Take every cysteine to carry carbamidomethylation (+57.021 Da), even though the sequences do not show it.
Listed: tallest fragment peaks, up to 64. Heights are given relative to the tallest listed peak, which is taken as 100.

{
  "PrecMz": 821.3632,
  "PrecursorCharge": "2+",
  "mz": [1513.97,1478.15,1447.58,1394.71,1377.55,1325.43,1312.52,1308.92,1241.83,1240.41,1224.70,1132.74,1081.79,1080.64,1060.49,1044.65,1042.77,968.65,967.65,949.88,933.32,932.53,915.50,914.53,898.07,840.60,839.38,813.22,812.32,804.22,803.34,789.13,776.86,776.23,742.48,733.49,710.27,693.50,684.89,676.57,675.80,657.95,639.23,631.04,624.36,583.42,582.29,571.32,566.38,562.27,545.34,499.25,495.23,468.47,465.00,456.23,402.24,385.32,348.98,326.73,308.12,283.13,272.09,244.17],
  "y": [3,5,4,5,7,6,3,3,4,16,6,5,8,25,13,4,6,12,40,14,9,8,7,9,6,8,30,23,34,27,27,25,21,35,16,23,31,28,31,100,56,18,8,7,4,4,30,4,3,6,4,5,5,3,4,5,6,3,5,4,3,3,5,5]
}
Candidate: ASDQCLKEQSCSTK
How sure: 0.99
Mods: only the fixed ones
Formula: C63H108N20O27S2
Calculated monoisotopic mass: 1640.7134 Da
Mass error: -1.0 ppm
From protein: GDNF family receptor alpha-1 (GFRA1, P56159)
Position in protein: 32-45
Residues whose order the peaks leave open: A1-S2, C11-S12, T13-K14
Fragment ions: 495.23 (y4) | 582.29 (y5) | 710.27 (y6) | 839.38 (y7) | 967.65 (y8) | 1080.64 (y9) | 1240.41 (y10) | 684.89 (y11 2+) | 742.48 (y12 2+) | 402.24 (b4) | 562.27 (b5) | 803.34 (b7) | 932.53 (b8) | 1060.49 (b9) | 1394.71 (b12) | 675.80 (y11-H2O 2+) | 733.49 (y12-H2O 2+) | 776.86 (y13-H2O 2+) | 385.32 (b4-NH3) | 545.34 (b5-NH3) | 914.53 (b8-H2O) | 1377.55 (b12-NH3) | 812.32 (p-H2O 2+) | 583.42 (y5 isotope) | 968.65 (y8 isotope) | 1081.79 (y9 isotope)

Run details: Species of origin: Homo sapiens. Sample conditions: strain: MCF-7; material: cells; extract: immunoprecipitate, in-gel trypsin digest. The peptides result from digestion with trypsin. Low-resolution MS/MS; allow 0.5 m/z on fragment masses.